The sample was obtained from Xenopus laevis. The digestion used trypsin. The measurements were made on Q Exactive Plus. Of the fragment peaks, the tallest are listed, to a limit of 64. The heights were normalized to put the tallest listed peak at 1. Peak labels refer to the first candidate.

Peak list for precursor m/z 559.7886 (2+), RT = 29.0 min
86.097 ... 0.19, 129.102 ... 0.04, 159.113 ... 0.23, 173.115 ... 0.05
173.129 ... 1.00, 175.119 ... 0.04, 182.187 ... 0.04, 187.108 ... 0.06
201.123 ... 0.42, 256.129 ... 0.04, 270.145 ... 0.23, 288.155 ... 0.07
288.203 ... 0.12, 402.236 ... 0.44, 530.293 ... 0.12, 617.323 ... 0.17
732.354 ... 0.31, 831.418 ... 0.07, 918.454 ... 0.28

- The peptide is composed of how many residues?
  It contains 12 residues.

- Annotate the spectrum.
  402.236,y4
530.293,y6
617.323,y7
732.354,y8
831.418,y9
918.454,y10
201.123,b2
288.155,b3
129.102,y1-H2O
270.145,b3-H2O
173.129,a2
159.113,SV-CO internal
187.108,SV internal
256.129,APS internal
86.097,L/I immonium

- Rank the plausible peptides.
  1. SLSVDSGAPSAK, near certain

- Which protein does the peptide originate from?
  Talin-2 isoform X1 (LOC108712994, A0A8J1MTH5), residues 1386 to 1397 (not unique: other genes encoding it, 3).

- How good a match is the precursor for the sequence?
  Calculated m/z 559.7880 implies an error of +1.0 ppm.

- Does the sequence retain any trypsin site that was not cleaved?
  Missed sites: 0.